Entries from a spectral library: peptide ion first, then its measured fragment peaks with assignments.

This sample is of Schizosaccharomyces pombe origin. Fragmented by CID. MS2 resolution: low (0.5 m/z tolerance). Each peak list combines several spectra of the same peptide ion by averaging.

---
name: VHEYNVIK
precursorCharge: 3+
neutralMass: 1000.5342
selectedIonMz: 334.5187
mz_values: [260.20,329.00,322.20,371.70,357.80,359.30,405.90,363.20,322.90,643.30,349.10,251.20,443.30,313.50,299.60,242.20,316.00,325.90,147.10,529.30,626.30,237.30,308.20,324.80,644.40,317.10,261.20,130.10,129.20,396.90,360.40,473.30,180.20,456.30,365.70,340.40,419.80,318.70,319.60,349.80,443.90,354.30,428.40,742.30,425.40,277.40,291.00,457.40,511.20,265.10,243.20,410.50,300.30,530.40,304.60,492.90,220.30,375.00,725.20,434.50,310.30,627.30,411.10,197.20]
intensity_values: [100.0,74.5,68.3,61.5,55.0,50.5,45.8,43.4,43.1,36.1,29.9,24.8,15.1,14.3,13.9,13.0,12.9,12.8,11.9,10.2,10.2,9.8,9.4,9.4,9.0,8.3,8.1,7.7,7.4,7.4,7.2,7.0,6.7,5.7,5.6,4.7,4.6,4.3,4.0,3.9,3.8,3.6,3.6,3.4,3.4,2.8,2.6,2.5,2.5,2.5,2.4,2.4,2.3,2.3,2.3,2.2,2.2,2.1,2.1,2.1,2.0,2.0,2.0,1.9]
label: ["y(2)",null,"b(5)++","b(6)++",null,"y(3)",null,null,null,"b(5)",null,null,null,null,null,"y(2)-H2O",null,null,"y(1)","b(4)","b(5)-NH3","y(4)++ or b(2)",null,null,"b(5) M+1",null,null,"y(1)-NH3",null,null,"y(3) M+1","y(4)","y(3)++",null,null,null,null,"y(5)++",null,null,null,null,"b(7)++","b(6)",null,null,null,null,null,"b(4)++",null,null,null,"b(4) M+1",null,null,null,null,null,null,null,"b(5)-NH3 M+1",null,null]
Probability: 99%

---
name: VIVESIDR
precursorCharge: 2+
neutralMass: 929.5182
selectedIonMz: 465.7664
mz_values: [718.30,213.10,456.60,185.20,619.30,719.30,490.20,441.30,447.20,448.30,457.40,442.90,403.30,359.60,613.80,312.30,290.20,620.10,443.90,431.20,601.40,648.50,253.00,248.20,641.20,589.80,528.30,756.10,453.20,438.00,284.20,460.00,510.20,267.00,554.80,175.00,434.20,412.50,452.40,488.70,559.40,733.60,596.40,423.30,380.20,612.30,454.30,350.40,831.50,319.10,584.60,450.20,587.40,549.60,491.30,413.40]
intensity_values: [100.0,15.7,14.1,13.3,12.2,10.8,9.5,8.6,8.5,7.7,7.0,4.4,4.0,3.9,3.7,3.6,3.5,3.5,3.1,2.9,2.7,2.6,2.3,2.2,2.0,1.9,1.9,1.8,1.8,1.7,1.7,1.7,1.7,1.6,1.6,1.6,1.5,1.4,1.4,1.4,1.3,1.3,1.3,1.3,1.3,1.2,1.2,1.2,1.2,1.1,1.1,1.1,1.1,1.1,1.0,1.0]
label: ["y(6)","b(2)","parent-H2O++","a(2)","y(5)","y(6) M+1","y(4)","b(4)",null,null,null,null,"y(3)","y(6)++",null,"b(3)","y(2)",null,null,null,"y(5)-H2O",null,null,null,null,null,null,null,null,null,null,null,null,null,null,null,null,null,null,null,null,null,null,null,null,null,null,null,null,null,null,null,null,null,"y(4) M+1",null]
Probability: 99%